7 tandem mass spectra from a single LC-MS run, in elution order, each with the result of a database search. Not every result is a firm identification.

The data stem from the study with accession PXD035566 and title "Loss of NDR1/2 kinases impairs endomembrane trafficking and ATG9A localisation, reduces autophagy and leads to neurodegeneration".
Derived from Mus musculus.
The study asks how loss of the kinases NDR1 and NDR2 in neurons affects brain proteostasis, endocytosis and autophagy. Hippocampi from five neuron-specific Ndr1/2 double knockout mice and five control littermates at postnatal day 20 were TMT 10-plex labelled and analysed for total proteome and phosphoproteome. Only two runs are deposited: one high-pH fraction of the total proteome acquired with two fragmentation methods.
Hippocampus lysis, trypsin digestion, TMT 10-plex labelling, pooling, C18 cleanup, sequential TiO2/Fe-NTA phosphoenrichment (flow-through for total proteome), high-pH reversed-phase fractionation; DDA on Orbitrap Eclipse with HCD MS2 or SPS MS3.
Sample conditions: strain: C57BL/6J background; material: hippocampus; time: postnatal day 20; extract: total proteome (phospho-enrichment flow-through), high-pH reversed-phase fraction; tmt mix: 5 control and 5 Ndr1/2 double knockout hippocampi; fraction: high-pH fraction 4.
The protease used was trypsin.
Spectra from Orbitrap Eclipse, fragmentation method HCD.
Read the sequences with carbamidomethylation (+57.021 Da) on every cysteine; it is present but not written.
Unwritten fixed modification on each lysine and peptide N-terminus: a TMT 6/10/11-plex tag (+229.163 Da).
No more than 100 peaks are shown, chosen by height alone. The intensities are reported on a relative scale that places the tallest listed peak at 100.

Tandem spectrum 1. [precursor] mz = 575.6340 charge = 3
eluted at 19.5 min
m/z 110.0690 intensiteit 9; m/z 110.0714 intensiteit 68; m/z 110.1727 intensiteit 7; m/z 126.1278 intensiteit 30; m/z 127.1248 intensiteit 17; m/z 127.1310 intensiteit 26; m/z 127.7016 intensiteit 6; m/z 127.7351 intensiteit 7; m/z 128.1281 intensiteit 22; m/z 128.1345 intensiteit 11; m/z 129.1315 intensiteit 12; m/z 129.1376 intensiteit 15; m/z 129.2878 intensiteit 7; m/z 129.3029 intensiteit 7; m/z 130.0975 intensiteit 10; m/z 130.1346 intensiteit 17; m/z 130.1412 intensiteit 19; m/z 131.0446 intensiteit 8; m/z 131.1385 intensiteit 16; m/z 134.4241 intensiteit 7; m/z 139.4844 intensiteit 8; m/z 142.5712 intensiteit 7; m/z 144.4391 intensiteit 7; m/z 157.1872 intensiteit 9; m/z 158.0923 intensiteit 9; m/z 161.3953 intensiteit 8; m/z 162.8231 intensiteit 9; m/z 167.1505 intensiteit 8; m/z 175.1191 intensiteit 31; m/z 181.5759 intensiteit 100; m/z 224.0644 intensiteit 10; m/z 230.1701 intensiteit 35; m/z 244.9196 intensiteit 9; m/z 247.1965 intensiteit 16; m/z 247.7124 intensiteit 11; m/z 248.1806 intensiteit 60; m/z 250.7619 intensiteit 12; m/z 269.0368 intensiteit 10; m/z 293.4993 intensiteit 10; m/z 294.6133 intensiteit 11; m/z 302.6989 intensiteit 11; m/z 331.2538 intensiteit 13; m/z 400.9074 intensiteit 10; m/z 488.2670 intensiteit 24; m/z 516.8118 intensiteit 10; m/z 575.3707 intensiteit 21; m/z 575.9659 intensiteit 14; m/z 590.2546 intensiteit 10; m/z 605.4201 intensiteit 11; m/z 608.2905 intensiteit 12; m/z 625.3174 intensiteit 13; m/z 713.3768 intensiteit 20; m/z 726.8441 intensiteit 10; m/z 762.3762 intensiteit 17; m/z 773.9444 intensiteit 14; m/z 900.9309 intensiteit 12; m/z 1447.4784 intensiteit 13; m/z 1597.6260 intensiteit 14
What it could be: no reliable match

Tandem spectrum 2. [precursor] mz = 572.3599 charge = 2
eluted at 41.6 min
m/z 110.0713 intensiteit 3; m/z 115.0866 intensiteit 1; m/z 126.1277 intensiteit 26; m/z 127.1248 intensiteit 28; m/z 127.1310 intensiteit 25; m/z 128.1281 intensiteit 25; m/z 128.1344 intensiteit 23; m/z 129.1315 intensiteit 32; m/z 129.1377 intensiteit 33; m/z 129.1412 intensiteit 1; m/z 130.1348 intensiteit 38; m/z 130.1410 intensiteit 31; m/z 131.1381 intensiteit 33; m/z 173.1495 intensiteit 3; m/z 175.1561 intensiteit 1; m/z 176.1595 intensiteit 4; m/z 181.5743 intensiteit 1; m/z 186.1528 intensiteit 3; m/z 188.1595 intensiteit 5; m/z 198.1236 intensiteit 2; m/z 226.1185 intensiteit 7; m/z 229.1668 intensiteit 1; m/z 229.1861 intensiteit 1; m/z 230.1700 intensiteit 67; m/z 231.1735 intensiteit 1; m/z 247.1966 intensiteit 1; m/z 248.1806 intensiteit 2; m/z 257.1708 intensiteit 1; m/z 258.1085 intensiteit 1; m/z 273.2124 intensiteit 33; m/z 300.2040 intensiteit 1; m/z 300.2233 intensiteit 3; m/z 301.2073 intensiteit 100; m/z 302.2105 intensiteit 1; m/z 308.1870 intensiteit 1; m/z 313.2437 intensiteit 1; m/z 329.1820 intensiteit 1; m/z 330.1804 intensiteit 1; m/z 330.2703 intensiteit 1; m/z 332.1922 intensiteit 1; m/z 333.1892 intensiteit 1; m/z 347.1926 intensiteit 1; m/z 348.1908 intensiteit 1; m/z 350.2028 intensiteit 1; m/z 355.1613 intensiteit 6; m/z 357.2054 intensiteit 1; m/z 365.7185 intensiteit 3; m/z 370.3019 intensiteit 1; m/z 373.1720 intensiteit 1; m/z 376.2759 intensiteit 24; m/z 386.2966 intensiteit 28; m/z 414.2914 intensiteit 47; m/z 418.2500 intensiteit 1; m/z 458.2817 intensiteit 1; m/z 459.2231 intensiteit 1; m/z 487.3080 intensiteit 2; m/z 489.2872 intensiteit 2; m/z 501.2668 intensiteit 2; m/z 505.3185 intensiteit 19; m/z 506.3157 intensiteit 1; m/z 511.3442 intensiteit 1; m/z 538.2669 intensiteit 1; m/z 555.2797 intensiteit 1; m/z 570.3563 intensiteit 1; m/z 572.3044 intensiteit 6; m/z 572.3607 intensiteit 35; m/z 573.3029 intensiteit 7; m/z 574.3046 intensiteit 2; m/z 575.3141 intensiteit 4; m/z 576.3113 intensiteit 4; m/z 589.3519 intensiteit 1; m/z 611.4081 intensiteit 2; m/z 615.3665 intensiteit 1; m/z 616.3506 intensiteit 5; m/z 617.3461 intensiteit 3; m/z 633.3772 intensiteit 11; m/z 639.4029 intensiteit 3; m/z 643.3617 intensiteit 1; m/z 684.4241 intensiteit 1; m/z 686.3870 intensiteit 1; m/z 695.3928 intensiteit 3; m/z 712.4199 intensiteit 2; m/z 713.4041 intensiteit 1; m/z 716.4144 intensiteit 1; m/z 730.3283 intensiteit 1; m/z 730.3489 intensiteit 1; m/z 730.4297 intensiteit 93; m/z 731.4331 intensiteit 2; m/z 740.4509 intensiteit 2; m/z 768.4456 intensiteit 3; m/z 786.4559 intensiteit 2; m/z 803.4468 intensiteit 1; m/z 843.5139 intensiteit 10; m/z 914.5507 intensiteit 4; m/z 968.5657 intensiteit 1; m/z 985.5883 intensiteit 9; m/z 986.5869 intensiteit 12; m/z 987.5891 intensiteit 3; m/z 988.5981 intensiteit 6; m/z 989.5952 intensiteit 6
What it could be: unknown

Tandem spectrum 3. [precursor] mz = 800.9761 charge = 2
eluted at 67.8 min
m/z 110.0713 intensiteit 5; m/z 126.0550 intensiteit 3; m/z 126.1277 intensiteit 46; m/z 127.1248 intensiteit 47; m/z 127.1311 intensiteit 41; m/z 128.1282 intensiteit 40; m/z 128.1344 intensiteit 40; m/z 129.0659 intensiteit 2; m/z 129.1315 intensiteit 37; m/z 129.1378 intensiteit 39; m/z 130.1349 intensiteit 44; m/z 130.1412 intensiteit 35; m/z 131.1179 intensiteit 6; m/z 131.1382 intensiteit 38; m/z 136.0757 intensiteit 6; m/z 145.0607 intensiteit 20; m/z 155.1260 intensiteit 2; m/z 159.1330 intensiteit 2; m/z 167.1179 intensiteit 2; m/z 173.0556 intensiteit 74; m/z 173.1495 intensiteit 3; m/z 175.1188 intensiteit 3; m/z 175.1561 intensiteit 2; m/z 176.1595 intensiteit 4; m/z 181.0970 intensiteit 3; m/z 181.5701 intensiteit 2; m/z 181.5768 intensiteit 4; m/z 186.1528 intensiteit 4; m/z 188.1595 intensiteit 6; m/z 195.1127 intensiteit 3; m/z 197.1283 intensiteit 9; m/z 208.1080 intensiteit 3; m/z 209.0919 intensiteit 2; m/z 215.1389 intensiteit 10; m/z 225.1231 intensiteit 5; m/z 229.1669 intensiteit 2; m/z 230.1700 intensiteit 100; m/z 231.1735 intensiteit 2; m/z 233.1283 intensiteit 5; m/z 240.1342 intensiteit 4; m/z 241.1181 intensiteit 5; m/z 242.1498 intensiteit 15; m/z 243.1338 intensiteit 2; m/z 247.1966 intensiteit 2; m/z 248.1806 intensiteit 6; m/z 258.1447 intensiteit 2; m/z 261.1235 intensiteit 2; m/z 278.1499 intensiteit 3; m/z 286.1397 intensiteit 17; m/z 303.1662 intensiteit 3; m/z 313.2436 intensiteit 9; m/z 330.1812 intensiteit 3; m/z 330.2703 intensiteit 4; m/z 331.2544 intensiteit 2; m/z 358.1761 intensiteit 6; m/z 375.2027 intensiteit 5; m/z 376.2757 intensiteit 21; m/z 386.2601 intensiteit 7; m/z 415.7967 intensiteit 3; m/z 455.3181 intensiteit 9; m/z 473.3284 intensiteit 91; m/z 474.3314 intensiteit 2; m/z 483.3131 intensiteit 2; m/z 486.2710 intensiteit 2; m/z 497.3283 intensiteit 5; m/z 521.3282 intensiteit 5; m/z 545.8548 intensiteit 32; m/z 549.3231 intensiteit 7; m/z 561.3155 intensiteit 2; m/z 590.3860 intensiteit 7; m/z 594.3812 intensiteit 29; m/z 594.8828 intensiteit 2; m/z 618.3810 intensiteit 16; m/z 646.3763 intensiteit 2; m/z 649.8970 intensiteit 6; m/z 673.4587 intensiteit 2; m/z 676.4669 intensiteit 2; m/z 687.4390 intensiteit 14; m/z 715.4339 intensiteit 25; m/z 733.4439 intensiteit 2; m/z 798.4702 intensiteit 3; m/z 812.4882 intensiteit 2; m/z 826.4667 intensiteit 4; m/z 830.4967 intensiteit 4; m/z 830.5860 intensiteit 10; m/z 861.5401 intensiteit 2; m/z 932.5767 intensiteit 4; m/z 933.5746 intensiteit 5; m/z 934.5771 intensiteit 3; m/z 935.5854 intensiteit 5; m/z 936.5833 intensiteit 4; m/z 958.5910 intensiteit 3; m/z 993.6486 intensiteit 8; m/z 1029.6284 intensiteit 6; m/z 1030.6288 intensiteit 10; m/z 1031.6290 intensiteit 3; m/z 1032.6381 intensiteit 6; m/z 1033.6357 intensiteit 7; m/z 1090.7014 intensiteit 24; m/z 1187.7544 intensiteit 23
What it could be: not identified

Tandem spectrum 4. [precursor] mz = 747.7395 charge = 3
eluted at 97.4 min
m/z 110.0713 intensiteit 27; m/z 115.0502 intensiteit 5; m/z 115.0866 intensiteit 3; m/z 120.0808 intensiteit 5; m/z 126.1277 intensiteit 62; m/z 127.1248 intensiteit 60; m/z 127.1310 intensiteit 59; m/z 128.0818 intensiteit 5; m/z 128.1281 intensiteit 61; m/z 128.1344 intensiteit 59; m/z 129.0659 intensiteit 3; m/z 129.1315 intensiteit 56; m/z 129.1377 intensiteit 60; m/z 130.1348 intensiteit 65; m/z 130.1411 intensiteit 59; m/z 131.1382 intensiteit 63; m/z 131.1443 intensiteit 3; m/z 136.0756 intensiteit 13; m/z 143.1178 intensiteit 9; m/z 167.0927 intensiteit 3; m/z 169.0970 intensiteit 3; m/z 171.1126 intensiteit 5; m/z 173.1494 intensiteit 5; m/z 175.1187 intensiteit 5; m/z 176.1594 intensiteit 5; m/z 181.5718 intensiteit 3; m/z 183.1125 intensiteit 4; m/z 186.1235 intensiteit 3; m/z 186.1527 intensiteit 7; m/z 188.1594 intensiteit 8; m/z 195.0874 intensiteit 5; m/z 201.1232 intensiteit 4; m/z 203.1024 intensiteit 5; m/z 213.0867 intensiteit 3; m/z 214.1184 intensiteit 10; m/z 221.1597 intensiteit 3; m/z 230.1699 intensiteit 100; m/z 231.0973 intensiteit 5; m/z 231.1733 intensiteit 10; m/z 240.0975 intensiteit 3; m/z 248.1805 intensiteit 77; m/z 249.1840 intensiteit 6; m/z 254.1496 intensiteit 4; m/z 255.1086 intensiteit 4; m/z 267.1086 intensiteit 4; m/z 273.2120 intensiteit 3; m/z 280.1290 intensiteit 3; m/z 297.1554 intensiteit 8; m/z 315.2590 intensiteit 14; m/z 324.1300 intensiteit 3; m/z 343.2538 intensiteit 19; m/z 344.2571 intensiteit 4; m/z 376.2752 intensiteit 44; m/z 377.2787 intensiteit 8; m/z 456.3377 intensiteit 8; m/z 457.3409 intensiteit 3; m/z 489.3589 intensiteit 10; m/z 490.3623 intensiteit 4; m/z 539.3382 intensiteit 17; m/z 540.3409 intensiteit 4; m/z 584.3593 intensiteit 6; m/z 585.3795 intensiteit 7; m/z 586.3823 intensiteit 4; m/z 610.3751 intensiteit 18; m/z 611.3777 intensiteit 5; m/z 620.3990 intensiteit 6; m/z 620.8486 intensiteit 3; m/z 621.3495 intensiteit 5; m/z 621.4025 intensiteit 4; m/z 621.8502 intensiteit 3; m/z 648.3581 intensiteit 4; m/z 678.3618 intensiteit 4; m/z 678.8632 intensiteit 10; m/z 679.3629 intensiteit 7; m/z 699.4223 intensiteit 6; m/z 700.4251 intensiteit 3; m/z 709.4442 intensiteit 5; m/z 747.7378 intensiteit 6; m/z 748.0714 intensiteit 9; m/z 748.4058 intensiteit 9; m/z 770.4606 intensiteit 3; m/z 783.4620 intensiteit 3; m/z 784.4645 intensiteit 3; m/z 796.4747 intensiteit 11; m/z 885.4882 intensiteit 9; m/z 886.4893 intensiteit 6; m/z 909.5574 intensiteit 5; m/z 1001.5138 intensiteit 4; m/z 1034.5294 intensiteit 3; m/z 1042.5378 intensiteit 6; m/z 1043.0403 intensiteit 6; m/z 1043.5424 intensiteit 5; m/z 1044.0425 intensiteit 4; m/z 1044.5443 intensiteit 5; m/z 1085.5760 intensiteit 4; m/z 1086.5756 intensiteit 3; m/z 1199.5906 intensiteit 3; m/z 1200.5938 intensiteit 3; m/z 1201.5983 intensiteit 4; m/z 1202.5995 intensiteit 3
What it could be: unidentified
Several fragments fit a peptide of similar m/z: LLENADDREATYMLK, charge 3, m/z 747.40; its peaks: y1+ 376.2752, b2+ 456.3377, y2+ 489.3589, b3+ 585.3795, y3+ 620.3990, b4+ 699.4223, b5+ 770.4606, y4+ 783.4620, b6+ 885.4882

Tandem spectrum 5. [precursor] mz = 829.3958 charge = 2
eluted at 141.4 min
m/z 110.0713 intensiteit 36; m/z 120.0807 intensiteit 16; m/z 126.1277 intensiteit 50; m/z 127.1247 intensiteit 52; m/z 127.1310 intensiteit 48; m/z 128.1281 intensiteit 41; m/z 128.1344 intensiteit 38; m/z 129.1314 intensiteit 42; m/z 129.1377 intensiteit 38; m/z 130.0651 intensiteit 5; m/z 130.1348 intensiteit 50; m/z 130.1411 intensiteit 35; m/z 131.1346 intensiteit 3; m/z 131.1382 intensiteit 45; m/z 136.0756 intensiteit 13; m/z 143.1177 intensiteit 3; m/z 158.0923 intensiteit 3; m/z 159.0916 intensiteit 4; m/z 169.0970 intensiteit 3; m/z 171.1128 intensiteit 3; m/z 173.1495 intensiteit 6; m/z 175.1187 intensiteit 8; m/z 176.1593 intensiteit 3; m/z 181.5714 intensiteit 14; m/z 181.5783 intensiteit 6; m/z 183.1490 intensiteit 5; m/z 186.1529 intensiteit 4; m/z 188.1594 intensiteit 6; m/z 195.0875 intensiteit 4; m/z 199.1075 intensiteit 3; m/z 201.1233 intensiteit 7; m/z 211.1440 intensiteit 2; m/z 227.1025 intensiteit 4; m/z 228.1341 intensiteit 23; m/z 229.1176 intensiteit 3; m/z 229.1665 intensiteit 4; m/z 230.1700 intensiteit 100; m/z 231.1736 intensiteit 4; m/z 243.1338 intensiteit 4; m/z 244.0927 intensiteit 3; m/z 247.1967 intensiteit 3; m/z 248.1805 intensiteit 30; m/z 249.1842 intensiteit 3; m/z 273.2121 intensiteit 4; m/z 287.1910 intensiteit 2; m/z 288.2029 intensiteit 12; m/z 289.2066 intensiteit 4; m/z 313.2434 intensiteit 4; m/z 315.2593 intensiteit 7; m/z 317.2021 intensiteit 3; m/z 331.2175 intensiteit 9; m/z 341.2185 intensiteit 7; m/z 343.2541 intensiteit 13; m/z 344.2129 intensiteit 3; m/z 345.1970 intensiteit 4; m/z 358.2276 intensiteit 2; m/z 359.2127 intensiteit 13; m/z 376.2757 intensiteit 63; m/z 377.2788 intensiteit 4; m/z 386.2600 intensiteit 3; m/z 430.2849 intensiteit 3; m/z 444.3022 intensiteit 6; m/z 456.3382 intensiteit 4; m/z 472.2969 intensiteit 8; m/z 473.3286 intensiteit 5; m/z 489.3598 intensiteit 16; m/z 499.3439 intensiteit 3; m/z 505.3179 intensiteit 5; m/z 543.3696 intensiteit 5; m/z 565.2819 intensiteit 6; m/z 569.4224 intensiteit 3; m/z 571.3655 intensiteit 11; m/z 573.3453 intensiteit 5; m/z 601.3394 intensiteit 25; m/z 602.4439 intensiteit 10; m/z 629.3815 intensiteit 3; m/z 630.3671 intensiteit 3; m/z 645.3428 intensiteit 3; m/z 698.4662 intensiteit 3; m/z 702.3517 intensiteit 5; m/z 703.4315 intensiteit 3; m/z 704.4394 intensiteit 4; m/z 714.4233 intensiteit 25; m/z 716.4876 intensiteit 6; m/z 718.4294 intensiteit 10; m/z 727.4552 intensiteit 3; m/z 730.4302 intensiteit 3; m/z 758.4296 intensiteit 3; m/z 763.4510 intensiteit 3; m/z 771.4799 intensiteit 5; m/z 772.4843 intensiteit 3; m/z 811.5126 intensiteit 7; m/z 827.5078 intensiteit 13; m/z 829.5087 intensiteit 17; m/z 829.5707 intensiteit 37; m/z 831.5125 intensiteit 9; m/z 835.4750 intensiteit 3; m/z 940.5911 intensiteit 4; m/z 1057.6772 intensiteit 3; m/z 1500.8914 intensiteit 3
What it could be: no peptide assigned

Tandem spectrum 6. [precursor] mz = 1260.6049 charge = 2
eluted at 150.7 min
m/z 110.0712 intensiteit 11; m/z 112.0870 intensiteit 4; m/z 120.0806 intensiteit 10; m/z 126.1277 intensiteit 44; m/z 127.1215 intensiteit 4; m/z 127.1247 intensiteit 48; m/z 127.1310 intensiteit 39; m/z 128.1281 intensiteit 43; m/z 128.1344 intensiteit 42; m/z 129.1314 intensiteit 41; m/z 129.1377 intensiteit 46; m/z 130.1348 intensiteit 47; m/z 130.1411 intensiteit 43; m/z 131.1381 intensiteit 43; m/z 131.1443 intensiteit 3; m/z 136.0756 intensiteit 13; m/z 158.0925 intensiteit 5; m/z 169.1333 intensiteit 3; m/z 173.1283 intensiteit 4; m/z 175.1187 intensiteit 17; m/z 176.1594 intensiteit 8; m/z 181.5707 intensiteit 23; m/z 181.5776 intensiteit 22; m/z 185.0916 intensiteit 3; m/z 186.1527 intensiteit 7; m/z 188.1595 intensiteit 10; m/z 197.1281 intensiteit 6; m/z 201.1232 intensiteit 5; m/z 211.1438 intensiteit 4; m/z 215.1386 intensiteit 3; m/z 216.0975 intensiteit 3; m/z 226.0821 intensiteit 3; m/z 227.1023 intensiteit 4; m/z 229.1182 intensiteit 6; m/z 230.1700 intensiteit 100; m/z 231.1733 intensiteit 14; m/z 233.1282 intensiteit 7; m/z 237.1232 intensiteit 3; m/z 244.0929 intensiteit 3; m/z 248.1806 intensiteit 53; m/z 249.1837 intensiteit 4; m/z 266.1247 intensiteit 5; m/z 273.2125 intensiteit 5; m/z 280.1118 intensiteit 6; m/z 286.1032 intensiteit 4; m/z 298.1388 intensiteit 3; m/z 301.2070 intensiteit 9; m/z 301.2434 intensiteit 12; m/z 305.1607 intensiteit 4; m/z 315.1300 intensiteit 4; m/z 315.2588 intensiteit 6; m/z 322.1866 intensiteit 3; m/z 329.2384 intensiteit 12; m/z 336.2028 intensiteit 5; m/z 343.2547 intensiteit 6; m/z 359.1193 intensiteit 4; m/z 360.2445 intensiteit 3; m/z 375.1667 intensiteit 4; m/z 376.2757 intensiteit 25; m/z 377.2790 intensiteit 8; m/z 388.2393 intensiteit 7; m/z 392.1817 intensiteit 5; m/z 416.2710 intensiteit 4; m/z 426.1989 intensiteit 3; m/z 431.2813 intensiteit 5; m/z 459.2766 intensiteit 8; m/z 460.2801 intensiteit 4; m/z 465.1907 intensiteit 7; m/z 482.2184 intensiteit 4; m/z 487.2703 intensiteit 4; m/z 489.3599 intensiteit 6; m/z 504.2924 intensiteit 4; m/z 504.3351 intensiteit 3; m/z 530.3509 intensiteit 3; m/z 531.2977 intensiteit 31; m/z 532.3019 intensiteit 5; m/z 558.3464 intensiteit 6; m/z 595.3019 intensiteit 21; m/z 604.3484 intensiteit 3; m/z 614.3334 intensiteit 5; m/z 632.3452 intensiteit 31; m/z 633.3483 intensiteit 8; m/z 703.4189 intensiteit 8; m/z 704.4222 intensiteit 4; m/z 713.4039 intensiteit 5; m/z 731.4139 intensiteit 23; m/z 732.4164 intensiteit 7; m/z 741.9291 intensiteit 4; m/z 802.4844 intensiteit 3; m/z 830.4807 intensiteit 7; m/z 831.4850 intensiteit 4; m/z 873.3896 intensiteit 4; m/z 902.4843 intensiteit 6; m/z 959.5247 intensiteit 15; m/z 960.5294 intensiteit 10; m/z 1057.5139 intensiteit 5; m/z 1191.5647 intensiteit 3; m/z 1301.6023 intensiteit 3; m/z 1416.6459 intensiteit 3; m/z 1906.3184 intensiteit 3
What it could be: no reliable match

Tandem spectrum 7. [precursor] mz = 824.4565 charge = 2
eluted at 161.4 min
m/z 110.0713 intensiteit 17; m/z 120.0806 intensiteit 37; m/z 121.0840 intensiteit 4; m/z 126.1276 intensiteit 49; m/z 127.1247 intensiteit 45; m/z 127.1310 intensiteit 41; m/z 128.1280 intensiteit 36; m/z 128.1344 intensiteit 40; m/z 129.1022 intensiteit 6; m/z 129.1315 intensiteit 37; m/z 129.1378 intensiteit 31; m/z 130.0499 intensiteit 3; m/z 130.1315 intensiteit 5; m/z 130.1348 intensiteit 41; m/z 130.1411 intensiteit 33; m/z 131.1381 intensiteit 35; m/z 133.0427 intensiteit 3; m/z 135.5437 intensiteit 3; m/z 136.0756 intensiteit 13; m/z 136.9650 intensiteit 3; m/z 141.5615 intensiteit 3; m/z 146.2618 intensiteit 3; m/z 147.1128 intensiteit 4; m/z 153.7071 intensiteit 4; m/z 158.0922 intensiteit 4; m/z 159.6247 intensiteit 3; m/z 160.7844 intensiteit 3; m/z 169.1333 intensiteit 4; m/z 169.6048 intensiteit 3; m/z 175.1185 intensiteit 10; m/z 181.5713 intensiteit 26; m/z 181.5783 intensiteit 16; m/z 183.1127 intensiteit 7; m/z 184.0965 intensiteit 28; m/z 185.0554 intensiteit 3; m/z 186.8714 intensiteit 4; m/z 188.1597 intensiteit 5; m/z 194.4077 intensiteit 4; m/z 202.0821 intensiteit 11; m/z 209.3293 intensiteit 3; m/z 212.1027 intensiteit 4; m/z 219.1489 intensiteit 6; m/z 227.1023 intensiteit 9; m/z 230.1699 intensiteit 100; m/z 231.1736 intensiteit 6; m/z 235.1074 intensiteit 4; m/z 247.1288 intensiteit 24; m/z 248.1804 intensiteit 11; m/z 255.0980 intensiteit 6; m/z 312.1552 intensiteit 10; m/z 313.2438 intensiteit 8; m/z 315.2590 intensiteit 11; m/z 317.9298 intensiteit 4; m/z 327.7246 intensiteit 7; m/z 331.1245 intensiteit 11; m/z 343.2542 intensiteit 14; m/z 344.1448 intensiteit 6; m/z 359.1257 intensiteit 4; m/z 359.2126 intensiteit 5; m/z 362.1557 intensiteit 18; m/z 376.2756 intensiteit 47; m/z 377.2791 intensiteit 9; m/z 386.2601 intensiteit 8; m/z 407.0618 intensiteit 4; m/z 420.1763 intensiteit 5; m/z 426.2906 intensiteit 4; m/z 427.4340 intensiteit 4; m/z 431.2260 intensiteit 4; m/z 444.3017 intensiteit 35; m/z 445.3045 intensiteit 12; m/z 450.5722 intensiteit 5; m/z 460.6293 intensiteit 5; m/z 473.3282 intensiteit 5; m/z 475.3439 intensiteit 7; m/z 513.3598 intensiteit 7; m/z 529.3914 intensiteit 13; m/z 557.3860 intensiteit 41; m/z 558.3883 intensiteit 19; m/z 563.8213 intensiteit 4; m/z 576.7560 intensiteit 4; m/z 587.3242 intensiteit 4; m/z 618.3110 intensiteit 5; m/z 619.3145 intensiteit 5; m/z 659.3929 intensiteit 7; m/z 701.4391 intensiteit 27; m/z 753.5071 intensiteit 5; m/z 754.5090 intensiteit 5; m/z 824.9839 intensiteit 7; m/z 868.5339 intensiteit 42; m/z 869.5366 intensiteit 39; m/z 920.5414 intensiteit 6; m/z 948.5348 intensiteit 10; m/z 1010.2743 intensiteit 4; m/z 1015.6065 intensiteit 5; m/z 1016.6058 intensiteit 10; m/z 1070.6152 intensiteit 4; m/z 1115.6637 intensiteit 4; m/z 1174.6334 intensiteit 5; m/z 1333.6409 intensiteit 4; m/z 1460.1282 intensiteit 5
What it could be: unidentified